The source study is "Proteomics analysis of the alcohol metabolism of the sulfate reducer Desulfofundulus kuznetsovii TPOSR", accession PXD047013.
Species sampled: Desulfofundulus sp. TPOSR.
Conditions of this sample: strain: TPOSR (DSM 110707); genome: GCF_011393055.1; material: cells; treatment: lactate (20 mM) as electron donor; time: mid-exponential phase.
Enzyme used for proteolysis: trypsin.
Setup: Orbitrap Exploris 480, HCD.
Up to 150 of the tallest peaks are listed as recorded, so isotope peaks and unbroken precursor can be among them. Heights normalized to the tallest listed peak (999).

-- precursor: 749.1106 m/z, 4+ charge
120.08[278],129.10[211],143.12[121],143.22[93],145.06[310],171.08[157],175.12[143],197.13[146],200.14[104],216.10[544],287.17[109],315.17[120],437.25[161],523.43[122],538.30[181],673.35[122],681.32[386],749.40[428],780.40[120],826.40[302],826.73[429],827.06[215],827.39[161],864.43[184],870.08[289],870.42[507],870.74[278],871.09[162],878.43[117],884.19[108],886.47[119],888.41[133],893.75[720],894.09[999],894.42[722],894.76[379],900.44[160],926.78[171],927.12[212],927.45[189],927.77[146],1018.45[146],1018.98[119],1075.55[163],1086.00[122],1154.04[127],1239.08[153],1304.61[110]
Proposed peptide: SGAVAMGLSAINLYIGQAAGDNTVEDYVR with a potassium ion in place of a proton (+37.956 Da); the site is not settled
Estimated confidence: possible
Neutral mass: 2992.413 Da
Peaks accounted for: y1 175.12, y3 437.25, y5 681.32, y6 780.40, y18 2+ 1018.45, y21 2+ 1154.04, y23 2+ 1239.08, y24 2+ 1304.61, b2 145.06, b3 216.10, b4 315.17, a4 287.17